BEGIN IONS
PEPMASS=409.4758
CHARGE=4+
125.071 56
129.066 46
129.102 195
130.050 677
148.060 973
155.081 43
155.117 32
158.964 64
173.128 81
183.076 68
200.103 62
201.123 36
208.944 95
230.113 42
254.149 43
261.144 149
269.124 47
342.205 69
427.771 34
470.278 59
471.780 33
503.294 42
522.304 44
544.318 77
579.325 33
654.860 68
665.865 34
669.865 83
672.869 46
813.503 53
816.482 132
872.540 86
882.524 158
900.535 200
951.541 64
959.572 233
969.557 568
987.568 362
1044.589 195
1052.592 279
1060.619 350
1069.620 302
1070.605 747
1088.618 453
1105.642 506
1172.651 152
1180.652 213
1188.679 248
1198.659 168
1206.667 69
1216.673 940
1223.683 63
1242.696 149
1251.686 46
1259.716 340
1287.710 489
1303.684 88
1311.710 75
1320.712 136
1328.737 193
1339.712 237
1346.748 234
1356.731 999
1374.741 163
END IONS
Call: RAKRTLSSSTQASIE
Match confidence: 0.50
Other candidates: RAKRTLSSSTQASLE [0.50]
Leucine and isoleucine cannot be told apart here.
Precursor neutral mass: 1633.874 Da
Peaks accounted for (best match): 130.05: y1-H2O, 148.06: y1, 173.13: int LS-CO, 200.10: int QA, 201.12: int LS, 230.11: int TQ, 261.14: y2, 813.50: b7, 872.54: a8, 882.52: b8-H2O, 900.54: b8, 959.57: a9, 969.56: b9-H2O, 987.57: b9, 1060.62: a10, 1070.61: b10-H2O, 1088.62: b10, 1188.68: a11, 1198.66: b11-H2O, 1216.67: b11, 1259.72: a12, 1287.71: b12, 1346.75: a13, 1356.73: b13-H2O, 1374.74: b13

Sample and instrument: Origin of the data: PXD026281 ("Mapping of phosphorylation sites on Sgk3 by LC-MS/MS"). The sample material stems from Homo sapiens. Sample details: strain: HEK 293T cells (expression host); material: purified recombinant Sgk3 protein; extract: GluC digest. Proteins were digested with Glu-C. The mass spectrometer was Q Exactive. Fragments with a clear isotope pattern were recalculated as singly charged ions.